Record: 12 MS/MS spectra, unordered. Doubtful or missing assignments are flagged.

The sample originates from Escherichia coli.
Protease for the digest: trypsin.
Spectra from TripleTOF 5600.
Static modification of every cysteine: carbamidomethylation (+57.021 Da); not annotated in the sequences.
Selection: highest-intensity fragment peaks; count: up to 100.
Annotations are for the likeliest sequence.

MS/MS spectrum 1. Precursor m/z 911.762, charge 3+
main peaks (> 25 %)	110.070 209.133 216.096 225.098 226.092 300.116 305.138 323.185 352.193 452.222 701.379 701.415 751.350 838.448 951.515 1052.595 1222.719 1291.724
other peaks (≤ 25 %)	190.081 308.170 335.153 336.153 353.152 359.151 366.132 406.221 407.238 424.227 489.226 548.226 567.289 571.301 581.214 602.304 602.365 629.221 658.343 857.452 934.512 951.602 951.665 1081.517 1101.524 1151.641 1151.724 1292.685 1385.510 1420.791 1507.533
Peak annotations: y6 701.379 | y7 +H 838.448 | y8 +I 951.515 | y9 +T 1052.595 | y10 +V 1151.641 | b2 +HS 225.098 | b3 +Q 353.152 | b4 +V 452.222 | y8-NH3 934.512 | y12-H2O 1291.724 | y12-NH3 1292.685 | a4 424.227 | internal TIH 352.193 | imm. H 110.070
Plausible peptides:
1. HSQVFS[Phospho]TAEDNQSAVTIHVLQGER, possible
2. HSQVFST[Phospho]AEDNQSAVTIHVLQGER, unlikely
3. HSQVFSTAEDNQS[Phospho]AVTIHVLQGER, unlikely
The fragments leave the site open.
Protein match: Chaperone protein DnaK (dnaK, P0A6Z0); Organism: Escherichia coli

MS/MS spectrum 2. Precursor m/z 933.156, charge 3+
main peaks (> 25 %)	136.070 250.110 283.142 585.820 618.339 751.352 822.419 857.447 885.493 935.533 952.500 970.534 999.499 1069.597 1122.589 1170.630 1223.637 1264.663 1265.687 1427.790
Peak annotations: y7 822.419 | y11 1264.663 | b9 857.447 | b10 +L 970.534 | b11 +V 1069.597 | b12 +T 1170.630
Plausible peptides:
1. LQLADGSTALVTTVYDLTLANYGLER, possible

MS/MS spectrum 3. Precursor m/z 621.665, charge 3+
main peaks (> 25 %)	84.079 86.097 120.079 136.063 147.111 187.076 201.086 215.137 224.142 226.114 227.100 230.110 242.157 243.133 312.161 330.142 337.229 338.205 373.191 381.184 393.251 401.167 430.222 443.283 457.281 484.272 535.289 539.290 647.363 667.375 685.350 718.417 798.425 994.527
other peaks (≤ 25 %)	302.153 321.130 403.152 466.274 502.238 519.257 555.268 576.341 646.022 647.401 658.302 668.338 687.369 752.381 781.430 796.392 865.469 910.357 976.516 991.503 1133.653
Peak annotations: y1 +K 147.111 | y5 576.341 | y6 +A 647.363 | y7 +A 718.417 | y8 +F 865.469 | y9 +E 994.527 | b4 484.272 | b6 +SN 685.350 | b7 +I 798.425 | y4-H2O 457.281 | y9-H2O 976.516 | b2-H2O 224.142 | b3-H2O 337.229 | b3-NH3 338.205 | b4-H2O 466.274 | b6-NH3 668.338 | internal TQVT 430.222 | imm. K-NH3 84.079 | imm. L/I 86.097 | imm. F 120.079
Plausible peptides:
1. QLIESNIAEFAATQVTK, confident
PTMs: none; Calculated mass: 1861.9785 Da; Matched intensity: 41%; Bond coverage: 9 of 16; Protein match: Exu regulon transcriptional regulator (exuR, P0ACL3); Organism: Escherichia coli

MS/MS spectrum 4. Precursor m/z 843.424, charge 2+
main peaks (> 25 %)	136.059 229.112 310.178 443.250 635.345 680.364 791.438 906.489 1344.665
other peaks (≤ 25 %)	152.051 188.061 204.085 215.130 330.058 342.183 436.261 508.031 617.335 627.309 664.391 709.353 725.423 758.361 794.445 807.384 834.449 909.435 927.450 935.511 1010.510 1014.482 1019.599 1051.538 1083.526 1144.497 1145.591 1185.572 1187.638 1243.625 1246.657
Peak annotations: y2 +YK 310.178 | y5 +PDI 635.345 | y7 +GV 791.438 | b4 443.250 | y5-H2O 617.335 | y11-H3PO4 1145.591 | y13-H3PO4++ 680.364
Plausible peptides:
1. DILTGS[Phospho]IDGVPDIYK, probable
PTMs: phosphorylation on S6; Calculated mass: 1684.7961 Da; Matched intensity: 31%; Bond coverage: 4 of 14; Protein match: Galactofuranose-binding protein YtfQ (ytfQ, P39325); Organism: Escherichia coli

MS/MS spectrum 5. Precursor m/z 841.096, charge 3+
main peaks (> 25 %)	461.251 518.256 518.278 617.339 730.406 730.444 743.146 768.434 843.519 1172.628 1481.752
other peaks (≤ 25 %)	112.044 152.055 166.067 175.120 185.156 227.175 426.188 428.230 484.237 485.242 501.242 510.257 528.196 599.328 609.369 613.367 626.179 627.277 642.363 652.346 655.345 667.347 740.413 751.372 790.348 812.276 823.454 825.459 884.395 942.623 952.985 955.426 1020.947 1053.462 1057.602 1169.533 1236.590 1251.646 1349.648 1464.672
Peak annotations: y1 +R 175.120 | y4 +GQT 461.251 | y5 +G 518.278 | y6 +V 617.339 | y8 +IL 843.519 | y10 +DV 1057.602 | y11 +D 1172.628 | b7 655.345 | b8 +L 768.434 | b13 1349.648 | b14 +D 1464.672 | y5-NH3 501.242 | y6-H2O 599.328 | b5-NH3 510.257 | b13-H3PO4 1251.646 | internal IL 227.175
Plausible peptides:
1. VALQDAGLSVS[Phospho]DIDDVILVGGQTR, possible
2. VALQDAGLS[Phospho]VSDIDDVILVGGQTR, unlikely
The fragments leave the site open.
Protein match: Chaperone protein DnaK (dnaK, P0A6Z0); Organism: Escherichia coli

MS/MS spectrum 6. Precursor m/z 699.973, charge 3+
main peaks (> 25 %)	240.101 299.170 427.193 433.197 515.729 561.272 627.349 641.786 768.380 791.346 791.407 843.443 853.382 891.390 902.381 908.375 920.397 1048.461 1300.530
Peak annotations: y3 +EER 433.197 | y4 +Q 561.272 | y6 +TE 791.346 | y7 +E 920.397 | y8 +Q 1048.461 | b3 +ALN 299.170 | y7-H2O 902.381 | y8-H2O++ 515.729
Plausible peptides:
1. ALNVEEQS[Phospho]VQETEQEER, probable
PTMs: phosphorylation on S8; Calculated mass: 2096.8899 Da; Matched intensity: 57%; Bond coverage: 6 of 16; Protein match: Ribonuclease E (rne, P21513); Organism: Escherichia coli

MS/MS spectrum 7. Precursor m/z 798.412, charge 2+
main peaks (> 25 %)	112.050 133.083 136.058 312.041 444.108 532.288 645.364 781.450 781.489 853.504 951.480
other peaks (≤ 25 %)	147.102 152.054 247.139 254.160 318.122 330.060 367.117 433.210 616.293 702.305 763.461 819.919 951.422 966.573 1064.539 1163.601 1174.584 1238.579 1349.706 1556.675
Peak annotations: y8 951.480 | y9 +L 1064.539 | y10 +V 1163.601 | y12 +DA 1349.706 | b2 +VF 247.139 | b4 +DA 433.210 | b6 +VL 645.364 | y8-H3PO4 853.504 | y9-H3PO4 966.573
Plausible peptides:
1. VFDAVLPLLNTS[Phospho]AR, possible
2. VFDAVLPLLNT[Phospho]SAR, unlikely
The fragments leave the site open.
Protein match: NADPH-dependent curcumin reductase (curA, P76113); Organism: Escherichia coli

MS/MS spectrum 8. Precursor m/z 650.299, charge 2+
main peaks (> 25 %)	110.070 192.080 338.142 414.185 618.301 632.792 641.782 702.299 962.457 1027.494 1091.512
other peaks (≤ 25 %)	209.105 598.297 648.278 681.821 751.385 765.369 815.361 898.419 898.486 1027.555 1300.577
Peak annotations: y5 702.299 | y7 +FL 962.457 | y8 +E 1091.512 | b2 +AH 209.105 | b3 +E 338.142 | b5 +FL 598.297 | y6-CH4SO 751.385 | y8-CH4SO 1027.494 | precursor-CH4SO++ 618.301 | precursor-NH3++ 641.782 | imm. H 110.070
Plausible peptides:
1. AHEFLHEM[Oxidation]NR, probable
PTMs: oxidation on M8; Calculated mass: 1298.5826 Da; Matched intensity: 60%; Bond coverage: 3 of 9; Protein match: Trehalose-6-phosphate hydrolase (treC, P28904); Organism: Escherichia coli

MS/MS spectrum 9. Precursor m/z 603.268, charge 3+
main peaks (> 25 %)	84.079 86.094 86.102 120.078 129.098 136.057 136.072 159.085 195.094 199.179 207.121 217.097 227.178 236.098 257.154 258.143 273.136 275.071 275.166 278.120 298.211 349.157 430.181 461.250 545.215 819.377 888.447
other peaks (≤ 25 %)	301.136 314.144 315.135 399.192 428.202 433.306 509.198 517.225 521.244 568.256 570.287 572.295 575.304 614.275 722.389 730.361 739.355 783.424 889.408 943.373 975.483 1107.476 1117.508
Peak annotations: y3 +WQK 461.250 | y4 +N 575.304 | b2 +LL 227.178 | b3 +A 298.211 | y2-NH3 258.143 | y7-H3PO4 888.447 | y8-H3PO4 975.483 | y9-H3PO4++ 568.256 | a2 199.179 | imm. K-NH3 84.079 | imm. L/I 86.094 | imm. F 120.078
Plausible peptides:
1. LLAYNCSPS[Phospho]FNWQK, likely
2. LLAYNCS[Phospho]PSFNWQK, unlikely
The fragments leave the site open.
Protein match: Isocitrate lyase (aceA, P0A9G6); Organism: Escherichia coli

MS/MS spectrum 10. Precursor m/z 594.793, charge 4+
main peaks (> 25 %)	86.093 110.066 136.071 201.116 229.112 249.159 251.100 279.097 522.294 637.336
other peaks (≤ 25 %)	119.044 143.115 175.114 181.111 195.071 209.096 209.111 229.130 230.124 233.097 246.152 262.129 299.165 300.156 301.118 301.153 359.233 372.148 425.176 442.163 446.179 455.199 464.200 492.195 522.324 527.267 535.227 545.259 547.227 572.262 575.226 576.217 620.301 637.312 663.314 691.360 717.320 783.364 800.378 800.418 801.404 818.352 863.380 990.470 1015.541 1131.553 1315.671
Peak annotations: y2 +AR 246.152 | y3 +I 359.233 | y4 +Y 522.294 | y5 +D 637.336 | y6 +Y 800.378 | y11 1315.671 | b2 +DI 229.112 | b3 +A 300.156 | b8 990.470 | y2-NH3 229.130 | y5-NH3 620.301 | y6-NH3 783.364 | imm. L/I 86.093
Plausible peptides:
1. DIAVQYYHAAETTIYDYIAR, probable
PTMs: none; Calculated mass: 2375.1434 Da; Matched intensity: 29%; Bond coverage: 9 of 19; Protein match: HTH-type transcriptional repressor BdcR (bdcR, P39334); Organism: Escherichia coli

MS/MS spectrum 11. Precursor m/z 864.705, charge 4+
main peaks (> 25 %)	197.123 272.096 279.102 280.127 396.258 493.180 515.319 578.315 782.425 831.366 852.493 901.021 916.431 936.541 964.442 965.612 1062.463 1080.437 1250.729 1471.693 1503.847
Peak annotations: y5 515.319 | y8 +SHI 852.493 | y12 1250.729 | y15 +PGV 1503.847 | y18++ +PVT 901.021 | y19++ +A 936.541
Plausible peptides:
1. TQLPSGSELSLY[Phospho]DIAPVTPGVAVDLSHIPTAVK, unlikely
2. TQLPS[Phospho]GSELSLYDIAPVTPGVAVDLSHIPTAVK, unlikely
3. T[Phospho]QLPSGSELSLYDIAPVTPGVAVDLSHIPTAVK, unlikely
4. TQLPSGS[Phospho]ELSLYDIAPVTPGVAVDLSHIPTAVK, unlikely
The fragments leave the site open.

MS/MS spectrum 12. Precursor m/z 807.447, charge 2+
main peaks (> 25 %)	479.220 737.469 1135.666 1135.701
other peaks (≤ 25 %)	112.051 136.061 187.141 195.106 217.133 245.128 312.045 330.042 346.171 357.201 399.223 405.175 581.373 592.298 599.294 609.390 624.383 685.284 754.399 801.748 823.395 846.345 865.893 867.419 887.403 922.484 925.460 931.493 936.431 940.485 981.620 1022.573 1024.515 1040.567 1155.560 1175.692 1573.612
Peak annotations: y4 479.220 | y5 +I 592.298 | b4 399.223 | b6 +KP 624.383 | b10 1022.573 | b11 +I 1135.666
Plausible peptides:
1. GIEVKPGEIVIPFTD, probable
PTMs: none; Calculated mass: 1612.8712 Da; Matched intensity: 28%; Bond coverage: 4 of 14; Protein match: Uncharacterized lipoprotein YceB (yceB, P0AB26); Organism: Escherichia coli